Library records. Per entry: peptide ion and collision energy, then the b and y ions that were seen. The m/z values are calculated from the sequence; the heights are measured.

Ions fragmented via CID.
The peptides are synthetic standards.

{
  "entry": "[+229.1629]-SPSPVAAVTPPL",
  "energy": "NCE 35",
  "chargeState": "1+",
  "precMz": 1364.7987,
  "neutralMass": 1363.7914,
  "m_z": [1039.599, 938.551, 839.482, 768.445, 697.408, 1048.604, 501.287, 1136.651, 1233.704],
  "rel_int": [100, 57, 32, 17, 10, 4, 2, 2, 1],
  "assignment": ["b9", "b8", "b7", "b6", "b5", "y11", "b3", "b10", "b11"]
}

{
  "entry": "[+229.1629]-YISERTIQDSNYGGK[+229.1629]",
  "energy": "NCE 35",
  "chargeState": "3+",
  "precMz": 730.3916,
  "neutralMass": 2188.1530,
  "m_z": [668.359, 854.457, 490.319, 768.896, 653.382, 842.429, 711.875, 898.971, 722.392, 850.428, 376.276, 393.234, 506.318, 610.845, 433.297, 767.425, 907.450, 969.484, 439.750, 593.350, 656.341, 979.541, 546.816, 878.493, 1097.542, 1210.627, 1311.674, 1335.711, 734.391, 798.913],
  "rel_int": [100, 43, 18, 17, 13, 11, 10, 10, 9, 8, 7, 5, 5, 5, 4, 4, 4, 4, 3, 3, 3, 3, 2, 2, 2, 2, 2, 2, 1, 1],
  "assignment": ["b9^2", "y6", "y3", "b11^2", "y4", "y13^2", "b10^2", "y14^2", "b4", "b12^2", "y1", "b1", "b2", "b8^2", "y2", "y5", "b14^2", "y7", "b5^2", "b3", "y10^2", "b6", "b7^2", "b5", "y8", "y9", "y10", "b9", "y11^2", "y12^2"]
}

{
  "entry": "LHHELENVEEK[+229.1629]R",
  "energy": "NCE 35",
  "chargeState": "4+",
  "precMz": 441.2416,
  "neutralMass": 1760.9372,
  "m_z": [566.812, 502.290, 550.292, 395.735, 266.692, 380.193, 315.672, 504.605, 331.213, 517.252, 623.354, 388.209, 486.749, 415.905, 251.150, 259.130, 615.791, 630.336, 445.269, 687.875, 759.378, 175.119, 297.182, 335.196, 410.863, 529.949, 378.210, 324.835, 458.919, 873.421, 194.608],
  "rel_int": [100, 95, 94, 70, 55, 41, 33, 31, 18, 18, 14, 13, 13, 11, 9, 9, 9, 9, 6, 5, 5, 4, 4, 4, 4, 4, 3, 2, 2, 2, 1],
  "assignment": ["y7^2", "y6^2", "y11^3", "y4^2", "y2^2", "b6^2", "b5^2", "y10^3", "y3^2", "b4", "y8^2", "b3", "b8^2", "y8^3", "b2", "b4^2", "b10^2", "b5", "y5^2", "y9^2", "b6", "y1", "y5^3", "y6^3", "b10^3", "b11^3", "y7^3", "b8^3", "y9^3", "b7", "b3^2"]
}

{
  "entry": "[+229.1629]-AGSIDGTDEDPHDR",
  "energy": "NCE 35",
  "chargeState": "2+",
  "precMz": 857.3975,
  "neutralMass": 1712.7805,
  "m_z": [524.258, 1190.537, 673.372, 1041.423, 946.468, 768.327, 1539.676, 639.284, 445.261, 558.345, 770.342, 1075.510, 1156.450, 1413.588, 358.229, 427.205, 707.297, 1356.566],
  "rel_int": [100, 93, 44, 23, 19, 11, 8, 4, 3, 3, 3, 3, 2, 2, 1, 1, 1, 1],
  "assignment": ["y4", "b10", "b5", "y9", "b8", "y6", "b13", "y5", "b3", "b4", "b13^2", "b9", "y10", "y13", "b2", "y3", "y13^2", "y12"]
}

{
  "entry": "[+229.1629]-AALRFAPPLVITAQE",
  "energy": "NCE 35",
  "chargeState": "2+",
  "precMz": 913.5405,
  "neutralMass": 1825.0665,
  "m_z": [840.014, 633.400, 740.466, 859.535, 689.942, 967.546, 1265.793, 775.985, 1378.877, 583.866, 1166.725, 1550.962, 1479.925, 788.498, 561.288, 478.798, 527.324, 641.430, 870.493, 956.588, 276.119, 301.207, 372.244, 448.204, 485.328, 660.356, 1038.583, 1341.753, 1454.837, 1525.874, 347.156, 1185.651],
  "rel_int": [100, 68, 68, 60, 49, 39, 32, 31, 27, 21, 13, 12, 7, 5, 4, 3, 3, 3, 3, 3, 2, 2, 2, 2, 2, 2, 2, 2, 2, 2, 1, 1],
  "assignment": ["b14^2", "b10^2", "b12^2", "b6", "b11^2", "y9", "b10", "b13^2", "b11", "b9^2", "b9", "b13", "b12", "b5", "y5", "b7^2", "b8^2", "b4", "y8", "b7", "y2", "b1", "b2", "y4", "b3", "y6", "y10", "y12", "y13", "y14", "y3", "y11"]
}